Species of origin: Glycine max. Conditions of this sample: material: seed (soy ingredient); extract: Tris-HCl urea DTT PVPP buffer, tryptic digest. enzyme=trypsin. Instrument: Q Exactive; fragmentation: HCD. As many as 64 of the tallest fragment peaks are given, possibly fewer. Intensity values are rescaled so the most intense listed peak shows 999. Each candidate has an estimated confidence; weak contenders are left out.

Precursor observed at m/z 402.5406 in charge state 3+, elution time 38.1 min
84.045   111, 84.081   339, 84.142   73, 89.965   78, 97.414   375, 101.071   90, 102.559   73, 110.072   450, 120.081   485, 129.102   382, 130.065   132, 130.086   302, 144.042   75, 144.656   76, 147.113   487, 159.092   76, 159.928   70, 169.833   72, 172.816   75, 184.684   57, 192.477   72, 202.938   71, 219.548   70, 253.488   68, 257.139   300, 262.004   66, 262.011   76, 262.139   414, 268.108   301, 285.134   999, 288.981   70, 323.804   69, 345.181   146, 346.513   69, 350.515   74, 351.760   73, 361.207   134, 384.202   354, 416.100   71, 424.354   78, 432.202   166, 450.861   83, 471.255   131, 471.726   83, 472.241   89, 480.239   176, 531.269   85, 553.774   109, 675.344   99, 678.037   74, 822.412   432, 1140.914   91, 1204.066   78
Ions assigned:
147.113	y1 +K
262.139	y2 +D
361.207	y3 +V
675.344	y5 +WQ
822.412	y6 +F
480.239	y7(2+) +H
553.774	y8(2+) +F
384.202	b3 +VFH
531.269	b4 +F
129.102	y1-H2O
130.086	y1-NH3
471.255	y4-H2O
472.241	y4-NH3
471.726	y7-NH3(2+)
257.139	internal FH-CO
285.134	internal FH
432.202	internal FHF
84.045	immonium Q-NH3
84.081	immonium K-NH3
101.071	immonium Q
110.072	immonium H
120.081	immonium F
159.092	immonium W
Peptide matches: {"VFHFWQVDK": "99%"}
Modifications: none
Chemical formula: C60H80N14O13
Monoisotopic mass: 1204.6029 Da
Precursor mass error: -2.4 ppm
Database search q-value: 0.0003
Residues the ladder does not order: W5-Q6